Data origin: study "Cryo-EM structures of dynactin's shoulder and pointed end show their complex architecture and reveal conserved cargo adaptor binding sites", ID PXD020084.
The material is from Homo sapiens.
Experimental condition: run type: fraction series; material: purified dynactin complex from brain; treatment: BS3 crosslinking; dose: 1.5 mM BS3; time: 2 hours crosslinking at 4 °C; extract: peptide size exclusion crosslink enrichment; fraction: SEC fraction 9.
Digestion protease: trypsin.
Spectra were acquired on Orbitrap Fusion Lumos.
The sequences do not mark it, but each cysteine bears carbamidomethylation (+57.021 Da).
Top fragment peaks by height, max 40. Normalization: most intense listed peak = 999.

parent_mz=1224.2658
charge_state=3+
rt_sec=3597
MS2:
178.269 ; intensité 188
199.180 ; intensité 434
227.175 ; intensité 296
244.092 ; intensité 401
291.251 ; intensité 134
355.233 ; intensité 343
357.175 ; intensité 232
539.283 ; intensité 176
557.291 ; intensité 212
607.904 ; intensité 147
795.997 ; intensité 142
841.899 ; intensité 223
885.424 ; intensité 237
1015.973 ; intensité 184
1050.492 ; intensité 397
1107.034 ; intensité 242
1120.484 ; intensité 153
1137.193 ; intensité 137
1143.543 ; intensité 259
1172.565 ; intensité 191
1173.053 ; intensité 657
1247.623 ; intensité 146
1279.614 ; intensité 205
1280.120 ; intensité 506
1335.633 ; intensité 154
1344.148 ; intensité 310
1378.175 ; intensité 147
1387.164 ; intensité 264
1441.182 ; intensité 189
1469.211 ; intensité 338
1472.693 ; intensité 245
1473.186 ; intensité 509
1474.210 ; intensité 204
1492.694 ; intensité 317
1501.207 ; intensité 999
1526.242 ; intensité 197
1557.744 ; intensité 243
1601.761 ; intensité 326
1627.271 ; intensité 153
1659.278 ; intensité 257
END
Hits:
* LLQDSLGGNSQTIMIACVSPSDRDFM(ox)ETLNTLK	90%
Calculated mass: 3669.7688 Da | Intensity explained: 66% | Backbone bonds with an ion: 13 of 32 | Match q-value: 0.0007 | Measured neutral mass: 3669.776 Da
Marked peaks: y14^2+ (841.899), y15^2+ (885.424), y18^2+ (1050.492), y19^2+ (1107.034), y20^2+ (1172.565), y22^2+ (1279.614), y24^2+ (1387.164), y26^2+ (1472.693), y27^2+ (1501.207), y28^2+ (1557.744), b2 (227.175), b3 (355.233), b5 (557.291), b24^2+ (1280.120), y22-CH4SO^2+ (1247.623), y24-H2O^2+ (1378.175), y27-CH4SO^2+ (1469.211), y27-NH3^2+ (1492.694), b5-H2O (539.283), a2 (199.180), int. QD (244.092), int. LQD (357.175), y26^2+ isotope (1473.186)